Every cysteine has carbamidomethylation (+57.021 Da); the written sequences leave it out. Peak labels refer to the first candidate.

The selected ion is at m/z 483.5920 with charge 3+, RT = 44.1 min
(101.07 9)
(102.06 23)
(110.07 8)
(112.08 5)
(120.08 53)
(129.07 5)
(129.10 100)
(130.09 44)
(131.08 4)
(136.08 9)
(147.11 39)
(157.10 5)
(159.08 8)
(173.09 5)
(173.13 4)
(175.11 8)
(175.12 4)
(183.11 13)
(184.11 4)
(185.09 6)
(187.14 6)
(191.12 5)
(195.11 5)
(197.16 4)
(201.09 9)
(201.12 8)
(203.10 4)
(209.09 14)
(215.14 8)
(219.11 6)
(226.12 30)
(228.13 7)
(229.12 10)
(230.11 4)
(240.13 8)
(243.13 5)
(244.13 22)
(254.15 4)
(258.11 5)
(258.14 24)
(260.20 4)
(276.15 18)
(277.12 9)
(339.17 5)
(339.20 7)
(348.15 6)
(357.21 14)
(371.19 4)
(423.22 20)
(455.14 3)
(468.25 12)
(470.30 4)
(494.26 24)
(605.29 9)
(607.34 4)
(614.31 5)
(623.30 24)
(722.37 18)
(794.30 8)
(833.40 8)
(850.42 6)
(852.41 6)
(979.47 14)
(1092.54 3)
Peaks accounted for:
- Q immonium, 101.07
- E immonium, 102.06
- F immonium, 120.08
- y1-H2O, 129.10
- y1-NH3, 130.09
- y1, 147.11
- internal EA-CO, 173.09
- internal AF-CO, 191.12
- internal EA, 201.09
- a2, 201.12
- internal IE-CO, 215.14
- internal AF, 219.11
- internal QV, 228.13
- b2, 229.12
- internal EQ-CO, 230.11
- internal IE, 243.13
- internal DK, 244.13
- internal EQ, 258.11
- y2-H2O, 258.14
- y2, 276.15
- internal FE, 277.12
- b3-H2O, 339.20
- internal EAF, 348.15
- b3, 357.21
- internal IEQ, 371.19
- y3, 423.22
- b4, 470.30
- y4, 494.26
- y5-H2O, 605.29
- y5, 623.30
- y6, 722.37
- y7-NH3, 833.40
- y7, 850.42
- y8, 979.47
Proposed peptide: IDKIEQVEAFEK (prob. 0.99)
Theoretical neutral mass: 1447.7559 Da; Precursor error: -1.2 ppm; Explained intensity: 73%; Cleavages seen: 10 of 11; Protein match: AMP-dependent synthetase/ligase domain-containing protein (HMPREF9195_00215, A0AA87TH25)

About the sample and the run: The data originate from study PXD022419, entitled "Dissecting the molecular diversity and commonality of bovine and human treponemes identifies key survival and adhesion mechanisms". The sample: material: cell pellet. The protease here was trypsin. Run on Q Exactive.